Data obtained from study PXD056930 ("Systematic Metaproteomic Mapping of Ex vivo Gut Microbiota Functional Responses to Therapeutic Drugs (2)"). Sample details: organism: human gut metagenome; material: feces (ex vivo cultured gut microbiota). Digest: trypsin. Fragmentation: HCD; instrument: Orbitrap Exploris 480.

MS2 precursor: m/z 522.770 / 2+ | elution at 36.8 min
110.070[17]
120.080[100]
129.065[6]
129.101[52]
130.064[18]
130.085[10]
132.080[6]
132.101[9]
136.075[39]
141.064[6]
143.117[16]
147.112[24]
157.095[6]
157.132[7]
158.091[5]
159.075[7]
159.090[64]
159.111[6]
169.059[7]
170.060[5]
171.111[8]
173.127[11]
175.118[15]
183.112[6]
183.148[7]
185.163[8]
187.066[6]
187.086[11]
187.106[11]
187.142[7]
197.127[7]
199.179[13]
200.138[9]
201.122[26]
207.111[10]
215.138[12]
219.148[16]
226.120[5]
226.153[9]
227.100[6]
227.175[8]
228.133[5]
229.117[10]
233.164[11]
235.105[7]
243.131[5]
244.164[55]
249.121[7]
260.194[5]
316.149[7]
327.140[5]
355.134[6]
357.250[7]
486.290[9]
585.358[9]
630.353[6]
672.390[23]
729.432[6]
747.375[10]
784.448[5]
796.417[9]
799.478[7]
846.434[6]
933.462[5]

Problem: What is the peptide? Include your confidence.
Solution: EGWSVELPK
Probability correct: 0.99
Could also be: none close

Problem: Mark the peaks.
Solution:
y1-H2O: 129.101
y1-NH3: 130.085
y1: 147.112
a2: 159.075
imm(W): 159.090
b2-H2O: 169.059
y2-H2O: 226.153
y2: 244.164
SVE internal: 316.149
b3-H2O: 355.134
y3: 357.250
y4: 486.290
y5: 585.358
y6: 672.390

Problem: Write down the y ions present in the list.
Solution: y1, y2, y3, y4, y5 and y6.

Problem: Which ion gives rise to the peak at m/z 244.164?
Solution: The peak at m/z 244.164 comes from y2, that is, the last 2 residues (PK), charge 1+.

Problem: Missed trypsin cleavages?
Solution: None present.